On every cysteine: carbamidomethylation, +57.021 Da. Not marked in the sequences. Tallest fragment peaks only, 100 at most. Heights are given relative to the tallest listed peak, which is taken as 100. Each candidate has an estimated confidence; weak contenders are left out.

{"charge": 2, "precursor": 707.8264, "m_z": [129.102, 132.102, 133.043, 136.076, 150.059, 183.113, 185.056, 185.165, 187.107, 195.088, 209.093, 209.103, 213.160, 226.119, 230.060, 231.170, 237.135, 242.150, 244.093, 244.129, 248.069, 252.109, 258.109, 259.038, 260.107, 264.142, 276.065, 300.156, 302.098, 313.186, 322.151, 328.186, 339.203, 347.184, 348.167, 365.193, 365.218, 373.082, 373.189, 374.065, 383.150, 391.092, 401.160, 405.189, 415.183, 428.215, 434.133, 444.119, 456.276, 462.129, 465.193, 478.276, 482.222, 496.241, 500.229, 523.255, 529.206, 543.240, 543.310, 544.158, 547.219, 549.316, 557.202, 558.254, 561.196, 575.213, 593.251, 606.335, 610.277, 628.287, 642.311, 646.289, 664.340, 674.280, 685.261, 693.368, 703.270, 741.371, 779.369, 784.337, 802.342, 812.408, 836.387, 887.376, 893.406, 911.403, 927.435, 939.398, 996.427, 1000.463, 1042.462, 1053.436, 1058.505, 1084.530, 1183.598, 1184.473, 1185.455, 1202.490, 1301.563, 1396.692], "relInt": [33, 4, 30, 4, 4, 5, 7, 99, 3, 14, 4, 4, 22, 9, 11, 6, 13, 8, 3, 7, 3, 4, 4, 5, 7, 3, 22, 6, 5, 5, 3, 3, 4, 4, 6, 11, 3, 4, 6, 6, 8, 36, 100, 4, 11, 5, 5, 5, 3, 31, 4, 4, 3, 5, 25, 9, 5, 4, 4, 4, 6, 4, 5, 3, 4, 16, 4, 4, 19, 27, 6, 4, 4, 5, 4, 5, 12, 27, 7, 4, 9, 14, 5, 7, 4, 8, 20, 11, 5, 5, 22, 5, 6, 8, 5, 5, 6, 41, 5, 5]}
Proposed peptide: LVCDDAIQVHGGM
P(correct): 99%
PTMs: only the fixed ones
Theoretical neutral mass: 1413.6381 Da
From protein: Very long-chain specific acyl-CoA dehydrogenase, mitochondrial (acdh-12, Q19057)
Residues: 396-408
Residues the ladder does not order: H10-G12
Ions assigned:
ion	m/z
imm C(cam)	133.043
y(1)	150.059
a(2)	185.165
HG internal	195.088
b(2)	213.160
VH internal	237.135
IQ internal	242.150
CD-CO internal	248.069
HGG internal	252.109
VC internal	260.107
CD internal	276.065
DAI internal	300.156
DDA internal	302.098
AIQ internal	313.186
QVH internal	365.193
b(3)	373.189
y(4)-H2O	383.150
CDD internal	391.092
y(4)	401.160
DDAI internal	415.183
DAIQ internal	428.215
CDDA internal	462.129
IQVH internal	478.276
y(5)	500.229
y(6)	628.287
a(6)	646.289
b(6)	674.280
y(7)	741.371
y(8)	812.408
y(9)	927.435
y(10)	1042.462
y(11)-H2O	1184.473
y(11)	1202.490
y(12)	1301.563

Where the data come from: In terms of species, the sample is from Caenorhabditis elegans. Protease for the digest: chymotrypsin.